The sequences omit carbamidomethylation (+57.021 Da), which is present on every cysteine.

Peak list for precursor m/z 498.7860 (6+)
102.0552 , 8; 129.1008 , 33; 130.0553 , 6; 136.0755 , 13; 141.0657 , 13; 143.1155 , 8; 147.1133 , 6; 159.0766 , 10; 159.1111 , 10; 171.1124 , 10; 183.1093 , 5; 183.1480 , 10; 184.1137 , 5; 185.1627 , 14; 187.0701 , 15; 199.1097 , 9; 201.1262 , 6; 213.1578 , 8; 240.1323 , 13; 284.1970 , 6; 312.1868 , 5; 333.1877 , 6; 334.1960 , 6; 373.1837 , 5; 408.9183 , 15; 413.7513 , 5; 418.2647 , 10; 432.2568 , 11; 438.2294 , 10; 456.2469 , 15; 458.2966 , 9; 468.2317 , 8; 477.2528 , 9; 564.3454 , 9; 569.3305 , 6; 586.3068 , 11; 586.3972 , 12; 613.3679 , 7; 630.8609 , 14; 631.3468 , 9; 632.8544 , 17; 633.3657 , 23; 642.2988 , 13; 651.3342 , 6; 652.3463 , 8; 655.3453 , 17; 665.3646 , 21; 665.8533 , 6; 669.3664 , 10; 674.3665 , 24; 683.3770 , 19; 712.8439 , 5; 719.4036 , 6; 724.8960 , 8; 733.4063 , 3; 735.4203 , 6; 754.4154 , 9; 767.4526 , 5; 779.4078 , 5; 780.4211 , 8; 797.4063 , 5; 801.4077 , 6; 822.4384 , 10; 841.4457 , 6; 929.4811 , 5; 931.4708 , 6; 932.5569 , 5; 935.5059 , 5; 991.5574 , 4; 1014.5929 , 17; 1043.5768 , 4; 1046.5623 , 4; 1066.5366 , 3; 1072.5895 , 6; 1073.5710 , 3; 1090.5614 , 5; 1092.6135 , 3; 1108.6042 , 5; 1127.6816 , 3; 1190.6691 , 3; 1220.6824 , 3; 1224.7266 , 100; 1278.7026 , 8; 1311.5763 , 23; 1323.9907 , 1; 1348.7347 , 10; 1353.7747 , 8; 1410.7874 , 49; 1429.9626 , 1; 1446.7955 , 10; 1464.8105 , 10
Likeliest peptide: KEPTILIHTSGTSVLGEPLDANKKPTLK
P(correct): 0.99
Chemical formula: C133H227N35O42; Monoisotopic mass: 2986.6703 Da; Explained intensity: 51%; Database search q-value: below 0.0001; Stretches of unproven order: K1-T4, L6-H8, T9-T12, D20-K23, P25-L27
Interpreted peaks:
ion	m/z
y11	1224.7266
y13	1410.7874
y1-H2O	129.1008
b13-H2O²⁺	674.3665
b13²⁺	683.3770
y9	1014.5929
b4	456.2469
y11³⁺	408.9183
GE internal	187.0701
b12-H2O²⁺	630.8609
b2-H2O	240.1323
GT-H2O internal	141.0657
y5	586.3972
b13-NH3	1348.7347
GT internal	159.0766
b4-H2O	438.2294
b14-H2O	1446.7955
LG internal	171.1124
b14	1464.8105
b12-NH3²⁺	631.3468
y10²⁺	564.3454
PT internal	199.1097
y4	458.2966
y12	1353.7747
imm E	102.0552
b12	1278.7026
y1	147.1133
b5	569.3305
b8	932.5569
y10	1127.6816

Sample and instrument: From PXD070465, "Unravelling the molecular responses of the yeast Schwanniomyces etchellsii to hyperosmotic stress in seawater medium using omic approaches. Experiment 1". Experimental condition: organism: Schwanniomyces etchellsii; strain: CECT 11406; material: yeast cells. Digestion of the proteins employed trypsin. These spectra were measured on TripleTOF 6600+.